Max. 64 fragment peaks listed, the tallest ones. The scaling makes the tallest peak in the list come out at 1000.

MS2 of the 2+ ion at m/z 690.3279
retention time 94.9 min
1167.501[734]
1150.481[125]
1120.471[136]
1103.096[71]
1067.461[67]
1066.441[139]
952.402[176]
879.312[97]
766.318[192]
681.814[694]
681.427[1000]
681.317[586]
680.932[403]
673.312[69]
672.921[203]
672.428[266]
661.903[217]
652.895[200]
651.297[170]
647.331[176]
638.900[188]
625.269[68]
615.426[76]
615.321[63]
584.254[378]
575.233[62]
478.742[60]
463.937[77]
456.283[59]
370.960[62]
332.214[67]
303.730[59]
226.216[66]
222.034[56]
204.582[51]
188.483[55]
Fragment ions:
y5	651.30
y6 +D	766.32
y7 +W	952.40
y8 +N	1066.44
y9 +T	1167.50
y9++	584.25
b9	1120.47
y9-NH3	1150.48
y9-H2O++	575.23
y10-NH3++	625.27
precursor-H2O++	681.32
precursor-NH3++	681.81
Potential peptides:
#1 IVTNWDDM[Oxidation]EKI: 99%
Molecular formula: C60H94N14O21S
Precursor mass error: -1.9 ppm
Intensity explained: 48%
Bonds covered: 6 of 10
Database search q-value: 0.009
Precursor neutral mass: 1378.641 Da

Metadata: The sample was sourced from Homo sapiens. Cell lysis, HLA class I capture with W6/32 or HLA-DR capture with L243 on Protein A Sepharose, acetic acid elution, MWCO filtration, C18 StageTip desalting; nanoLC-MS/MS on in-house C18 columns, Orbitrap Elite (patients) or Fusion Lumos (cell lines). Conditions of this sample: material: peripheral blood mononuclear cells; clinical group: acute myeloid leukemia; extract: HLA-bound peptides (immunoprecipitation). Protease treatment was omitted before the peptides were measured. The fragmentation method was CID.